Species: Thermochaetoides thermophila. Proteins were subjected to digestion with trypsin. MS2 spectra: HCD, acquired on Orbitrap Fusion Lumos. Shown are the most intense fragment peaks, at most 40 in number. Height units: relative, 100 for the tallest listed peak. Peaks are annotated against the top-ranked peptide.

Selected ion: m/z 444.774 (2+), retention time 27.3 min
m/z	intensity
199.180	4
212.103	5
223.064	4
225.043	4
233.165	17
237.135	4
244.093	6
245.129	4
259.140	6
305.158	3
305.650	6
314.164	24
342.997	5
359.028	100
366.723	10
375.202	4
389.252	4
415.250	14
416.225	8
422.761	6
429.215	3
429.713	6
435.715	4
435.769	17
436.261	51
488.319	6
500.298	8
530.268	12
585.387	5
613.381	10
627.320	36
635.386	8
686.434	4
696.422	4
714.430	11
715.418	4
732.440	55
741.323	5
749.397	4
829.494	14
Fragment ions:
389.25: y3 +LTR
488.32: y4 +V
635.39: y5 +F
732.44: y6 +P
366.72: y6++
500.30: b4
613.38: b5 +L
714.43: b6 +T
259.14: y2-NH3
715.42: y6-NH3
237.14: b2-NH3
696.42: b6-H2O
585.39: a5
686.43: a6
435.77: precursor-H2O++
436.26: precursor-NH3++
Top candidate: RPFVLTR (confidence 99%)
Mods: none
Elemental formula: C41H69N13O9
Calculated mass: 887.5341 Da
Share of listed intensity explained: 41%
Backbone bonds with an ion: 6 of 6
From protein: alpha-glucosidase (CTHT_0064960, G0SG42)
Position in protein: 611-617
Organism: Chaetomium thermophilum